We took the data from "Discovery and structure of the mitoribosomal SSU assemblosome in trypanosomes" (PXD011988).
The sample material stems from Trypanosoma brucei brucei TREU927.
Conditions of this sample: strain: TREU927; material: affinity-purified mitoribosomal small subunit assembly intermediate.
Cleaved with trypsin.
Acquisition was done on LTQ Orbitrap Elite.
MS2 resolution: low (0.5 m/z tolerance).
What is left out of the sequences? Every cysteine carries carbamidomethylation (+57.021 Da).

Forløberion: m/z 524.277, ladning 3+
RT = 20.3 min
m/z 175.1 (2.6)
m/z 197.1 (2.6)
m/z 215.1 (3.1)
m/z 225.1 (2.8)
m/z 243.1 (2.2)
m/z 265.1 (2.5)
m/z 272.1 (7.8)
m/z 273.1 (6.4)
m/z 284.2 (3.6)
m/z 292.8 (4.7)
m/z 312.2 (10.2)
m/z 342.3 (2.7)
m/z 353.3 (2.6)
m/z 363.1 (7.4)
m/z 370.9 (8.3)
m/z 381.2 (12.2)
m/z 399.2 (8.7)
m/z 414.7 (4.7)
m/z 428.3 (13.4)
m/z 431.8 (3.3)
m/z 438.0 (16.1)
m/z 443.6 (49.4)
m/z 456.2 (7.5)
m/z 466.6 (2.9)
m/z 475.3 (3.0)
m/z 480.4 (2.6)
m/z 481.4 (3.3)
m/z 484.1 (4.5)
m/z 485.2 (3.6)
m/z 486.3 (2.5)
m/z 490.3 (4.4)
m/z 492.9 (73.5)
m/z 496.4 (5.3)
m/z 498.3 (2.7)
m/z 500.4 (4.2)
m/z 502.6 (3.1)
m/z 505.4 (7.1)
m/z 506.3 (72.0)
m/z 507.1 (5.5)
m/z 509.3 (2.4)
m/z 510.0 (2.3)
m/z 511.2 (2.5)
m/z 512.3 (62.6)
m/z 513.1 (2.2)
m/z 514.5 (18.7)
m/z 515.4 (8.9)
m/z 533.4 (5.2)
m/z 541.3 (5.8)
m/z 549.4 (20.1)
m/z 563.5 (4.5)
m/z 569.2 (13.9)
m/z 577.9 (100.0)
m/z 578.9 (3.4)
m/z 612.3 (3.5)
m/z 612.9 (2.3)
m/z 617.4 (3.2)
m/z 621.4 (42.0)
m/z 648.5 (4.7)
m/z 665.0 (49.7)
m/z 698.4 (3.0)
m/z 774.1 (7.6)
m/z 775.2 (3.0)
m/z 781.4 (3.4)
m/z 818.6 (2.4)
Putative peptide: ELSSGLEDGVRPGVR - almost certain
Share of listed intensity explained: 51%
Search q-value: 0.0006
Organism: Trypanosoma brucei
Precursor neutral mass: 1569.809 Da
Residues whose order the peaks leave open: E1-L2, E7-D8, G9-V14
Identified fragments:
y1: 175.1
b2-H2O: 225.1
b2: 243.1
b3-H2O: 312.2
y7++: 370.9
b4-H2O: 399.2
y4 or y8++: 428.3
y13+++: 443.6
b5-H2O: 456.2
y9++: 492.9
y10++: 549.4
y11++: 577.9
y12++: 621.4
y13++: 665.0